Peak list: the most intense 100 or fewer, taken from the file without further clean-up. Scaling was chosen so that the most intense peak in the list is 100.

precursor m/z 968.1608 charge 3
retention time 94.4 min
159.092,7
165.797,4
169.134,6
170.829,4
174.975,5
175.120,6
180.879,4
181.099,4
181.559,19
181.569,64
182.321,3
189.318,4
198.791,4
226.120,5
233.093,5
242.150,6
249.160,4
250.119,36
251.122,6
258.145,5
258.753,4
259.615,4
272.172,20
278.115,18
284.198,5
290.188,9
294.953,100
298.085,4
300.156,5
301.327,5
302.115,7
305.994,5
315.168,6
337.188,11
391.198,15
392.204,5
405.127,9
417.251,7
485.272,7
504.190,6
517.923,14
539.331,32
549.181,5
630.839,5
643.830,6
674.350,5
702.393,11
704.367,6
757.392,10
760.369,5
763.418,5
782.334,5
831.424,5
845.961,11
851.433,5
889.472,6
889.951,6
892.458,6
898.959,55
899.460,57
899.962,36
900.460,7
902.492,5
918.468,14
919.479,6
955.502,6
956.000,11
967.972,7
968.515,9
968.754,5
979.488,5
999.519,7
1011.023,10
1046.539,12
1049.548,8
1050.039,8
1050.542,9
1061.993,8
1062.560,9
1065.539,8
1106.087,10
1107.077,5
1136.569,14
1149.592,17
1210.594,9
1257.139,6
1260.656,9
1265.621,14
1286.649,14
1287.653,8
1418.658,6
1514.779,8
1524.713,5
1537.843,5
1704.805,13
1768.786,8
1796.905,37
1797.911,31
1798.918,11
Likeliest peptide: NYLDWLTSIPWGK(+42.01)HSK(+42.01)EQYSIPR (more likely than not)
Peak annotations:
* 159.092 = imm W
* 175.120 = y1
* 250.119 = a2
* 251.122 = a2 M+1
* 272.172 = y2
* 278.115 = b2
* 391.198 = b3
* 392.204 = b3 M+1
* 643.830 = y10++
* 757.392 = y12++
* 763.418 = y6
* 889.951 = y14-H2O++
* 892.458 = y7
* 898.959 = y14++
* 899.460 = y14++ M+1
* 899.962 = y14++ M+2
* 900.460 = y14++ M+3
* 955.502 = y15++
* 956.000 = y15++ M+1
* 1049.548 = y17++
* 1062.560 = y8
* 1106.087 = y18++
* 1149.592 = y9
* 1286.649 = y10
* 1287.653 = y10 M+1
* 1796.905 = y14
* 1797.911 = y14 M+1
* 1798.918 = y14 M+2

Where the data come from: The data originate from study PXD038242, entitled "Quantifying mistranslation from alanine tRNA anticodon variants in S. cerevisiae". Sample from Saccharomyces cerevisiae. Sample details: material: cells; medium: medium lacking leucine and uracil. Protease: trypsin. Acquisition details: instrument Orbitrap Eclipse, fragmentation HCD.